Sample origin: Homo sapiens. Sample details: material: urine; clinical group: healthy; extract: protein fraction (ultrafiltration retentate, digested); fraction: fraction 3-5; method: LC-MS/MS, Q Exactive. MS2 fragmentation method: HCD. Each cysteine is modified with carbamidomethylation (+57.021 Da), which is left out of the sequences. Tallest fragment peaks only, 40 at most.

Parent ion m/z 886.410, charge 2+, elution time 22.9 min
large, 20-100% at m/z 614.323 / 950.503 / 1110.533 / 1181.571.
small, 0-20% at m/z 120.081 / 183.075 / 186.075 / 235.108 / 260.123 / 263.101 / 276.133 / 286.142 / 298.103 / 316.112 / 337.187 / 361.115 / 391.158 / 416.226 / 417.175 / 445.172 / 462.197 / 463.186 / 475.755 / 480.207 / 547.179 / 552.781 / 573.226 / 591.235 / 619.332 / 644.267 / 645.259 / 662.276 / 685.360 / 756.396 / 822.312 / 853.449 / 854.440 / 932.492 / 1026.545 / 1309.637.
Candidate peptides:
1) EADFQACPPAAPTRPGS (confidence 99%)
Modified residues: only the fixed ones | Molecular formula: C75H114N22O26S | Calculated mass: 1770.7995 Da | Matched intensity: 92% | Cleavages seen: 11 of 16 | Organism: Homo sapiens | Neutral mass: 1770.805 Da
Identified fragments:
  260.12 y3
  416.23 y4
  614.32 y6
  685.36 y7
  756.40 y8
  853.45 y9
  950.50 y10
  475.76 y10^2
  1110.53 y11
  1181.57 y12
  1309.64 y13
  316.11 b3
  463.19 b4
  591.24 b5
  662.28 b6
  822.31 b7
  932.49 y10-H2O
  183.08 b2-H2O
  298.10 b3-H2O
  445.17 b4-H2O
  573.23 b5-H2O
  644.27 b6-H2O
  235.11 DF-CO internal
  263.10 DF internal
  276.13 FQ internal
  337.19 PPAA internal
  391.16 DFQ internal
  462.20 ADFQ internal
  120.08 Imm-F